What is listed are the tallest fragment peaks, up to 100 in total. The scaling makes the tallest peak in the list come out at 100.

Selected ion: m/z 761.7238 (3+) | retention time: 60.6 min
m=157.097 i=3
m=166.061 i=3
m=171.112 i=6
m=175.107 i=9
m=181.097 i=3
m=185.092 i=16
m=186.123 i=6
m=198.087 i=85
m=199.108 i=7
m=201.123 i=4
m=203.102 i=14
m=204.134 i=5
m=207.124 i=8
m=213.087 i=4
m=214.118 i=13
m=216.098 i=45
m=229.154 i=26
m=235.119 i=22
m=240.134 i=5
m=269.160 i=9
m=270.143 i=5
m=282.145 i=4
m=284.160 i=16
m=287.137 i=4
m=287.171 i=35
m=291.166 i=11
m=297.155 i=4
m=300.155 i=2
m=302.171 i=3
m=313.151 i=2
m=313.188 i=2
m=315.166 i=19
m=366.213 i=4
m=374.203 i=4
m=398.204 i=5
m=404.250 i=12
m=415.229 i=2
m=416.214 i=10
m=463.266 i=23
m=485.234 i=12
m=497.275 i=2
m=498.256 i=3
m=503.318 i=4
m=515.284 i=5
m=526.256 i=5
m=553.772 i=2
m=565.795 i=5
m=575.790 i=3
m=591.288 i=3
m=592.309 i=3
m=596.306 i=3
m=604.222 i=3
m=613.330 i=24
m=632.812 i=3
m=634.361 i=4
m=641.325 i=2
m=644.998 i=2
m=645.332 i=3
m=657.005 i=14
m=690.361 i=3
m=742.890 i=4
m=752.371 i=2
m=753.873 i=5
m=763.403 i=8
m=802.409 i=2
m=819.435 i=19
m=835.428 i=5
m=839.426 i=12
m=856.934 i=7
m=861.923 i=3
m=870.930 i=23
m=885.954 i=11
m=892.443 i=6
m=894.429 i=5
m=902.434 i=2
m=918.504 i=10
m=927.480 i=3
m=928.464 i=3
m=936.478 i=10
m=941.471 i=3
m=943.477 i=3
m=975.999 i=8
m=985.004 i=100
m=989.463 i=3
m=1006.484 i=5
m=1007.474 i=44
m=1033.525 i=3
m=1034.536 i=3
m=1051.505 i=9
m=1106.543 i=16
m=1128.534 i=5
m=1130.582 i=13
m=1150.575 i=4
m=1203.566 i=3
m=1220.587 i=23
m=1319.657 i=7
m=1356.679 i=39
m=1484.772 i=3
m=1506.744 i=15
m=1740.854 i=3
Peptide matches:
- GSAVPTTGQKPEPDVGGLEPHPI, 99%
Modified residues: none
Theoretical neutral mass: 2282.1543 Da
Bond coverage: 15 of 22
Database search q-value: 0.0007
Protein match: ATP-dependent zinc metalloprotease FtsH (ftsH, A0A3G8M756)
Observed mass: 2282.150 Da
Residues the ladder does not order: G1-A3, G8-Q9, P11-E12, G16-L18, P22-I23
Ions assigned:
985.004	y19++
198.087	b3-H2O
216.098	b3
1356.679	y13
287.171	a4
229.154	y2
613.330	int. PTTGQK
463.266	y4
235.119	int. PH
315.166	b4
819.435	y8
185.092	int. PD-CO
203.102	int. TT
1130.582	y11
214.118	int. VGG
485.234	int. PTTGQ
885.954	y17++
936.478	y18++
918.504	y9
175.107	int. TT-CO
975.999	y19-H2O++
207.124	int. PH-CO
199.108	int. PT
171.112	int. AV
565.795	y11++
835.428	y16++
297.155	b4-H2O
287.137	int. TGQ
742.890	y14++
282.145	int. PTT-H2O
213.087	int. PD
366.213	y3
1484.772	y14
157.097	int. VG
592.309	y5
596.306	b7-H2O
181.097	int. PT-H2O
1034.536	y20++
1033.525	y10
752.371	b16-H2O++
300.155	int. PTT
902.434	b19-NH3++
415.229	int. TGQK

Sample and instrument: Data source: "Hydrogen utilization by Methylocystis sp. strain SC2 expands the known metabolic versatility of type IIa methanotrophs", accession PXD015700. Material from Methylocystis hydrogenophila was analysed. Sample details: strain: SC2; material: cells. Proteolysis was carried out with trypsin. Run on Q Exactive.